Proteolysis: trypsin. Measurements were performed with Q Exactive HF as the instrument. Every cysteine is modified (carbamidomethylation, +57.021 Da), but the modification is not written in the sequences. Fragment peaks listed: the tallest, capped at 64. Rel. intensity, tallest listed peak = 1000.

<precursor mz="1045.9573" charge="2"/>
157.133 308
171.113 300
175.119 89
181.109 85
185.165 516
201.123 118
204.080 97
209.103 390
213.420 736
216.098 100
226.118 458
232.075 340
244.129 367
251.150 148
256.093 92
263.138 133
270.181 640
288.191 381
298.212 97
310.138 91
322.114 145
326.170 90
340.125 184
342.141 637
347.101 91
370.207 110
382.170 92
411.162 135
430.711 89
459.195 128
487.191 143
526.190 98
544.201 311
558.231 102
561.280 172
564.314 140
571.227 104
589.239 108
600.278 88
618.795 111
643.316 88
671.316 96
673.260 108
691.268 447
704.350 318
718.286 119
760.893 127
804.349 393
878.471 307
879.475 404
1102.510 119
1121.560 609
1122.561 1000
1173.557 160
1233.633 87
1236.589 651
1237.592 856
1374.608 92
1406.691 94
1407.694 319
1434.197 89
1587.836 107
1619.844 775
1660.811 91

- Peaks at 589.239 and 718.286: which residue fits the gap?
  The gap comes to 129.047. The residue that fits is glutamate (E), residue mass 129.043.

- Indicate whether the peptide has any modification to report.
  No.

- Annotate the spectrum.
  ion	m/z
y3	342.141
y5	544.201
y6	691.268
y7	804.349
y10	1102.510
y11	1173.557
b2	232.075
b3	347.101
b5	589.239
b6	718.286
y5-H2O	526.190
y6-H2O	673.260
b5-H2O	571.227
a2	204.080

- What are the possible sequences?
  ACDKNEEAAANILFSDHAD [0.99]

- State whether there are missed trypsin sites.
  The sequence shows 1: after K4.

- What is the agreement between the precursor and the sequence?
  By calculation the m/z is 1045.9578, which means an error of -0.5 ppm.

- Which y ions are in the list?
  y3, y5, y6, y7, y10 and y11.